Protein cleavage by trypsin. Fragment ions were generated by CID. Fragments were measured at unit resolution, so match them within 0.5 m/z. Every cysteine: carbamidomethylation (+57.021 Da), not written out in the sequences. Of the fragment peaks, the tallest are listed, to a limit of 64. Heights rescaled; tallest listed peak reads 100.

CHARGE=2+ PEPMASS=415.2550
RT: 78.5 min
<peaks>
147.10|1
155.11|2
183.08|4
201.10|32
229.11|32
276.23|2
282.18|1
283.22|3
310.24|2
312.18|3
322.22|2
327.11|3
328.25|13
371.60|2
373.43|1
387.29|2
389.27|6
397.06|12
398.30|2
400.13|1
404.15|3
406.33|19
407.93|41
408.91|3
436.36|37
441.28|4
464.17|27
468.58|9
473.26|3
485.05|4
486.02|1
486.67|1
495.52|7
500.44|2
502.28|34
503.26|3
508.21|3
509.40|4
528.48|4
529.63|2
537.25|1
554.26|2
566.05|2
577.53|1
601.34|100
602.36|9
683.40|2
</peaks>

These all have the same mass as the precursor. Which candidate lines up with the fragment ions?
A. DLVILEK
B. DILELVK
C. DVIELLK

DLVILEK, choice A. b and y ions with a match: 10 for A, 4 for B and 5 for C.

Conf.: confident, 99%
Identified fragments: {"y1+": 147.10, "a2+": 201.10, "b2+": 229.11, "y2+": 276.23, "b3-H2O+": 310.24, "b3+": 328.25, "y3+": 389.27, "p-H2O++": 406.33, "b4+": 441.28, "y4+": 502.28, "y4+ M+1": 503.26, "y5+": 601.34, "y5+ M+1": 602.36, "b6+": 683.40}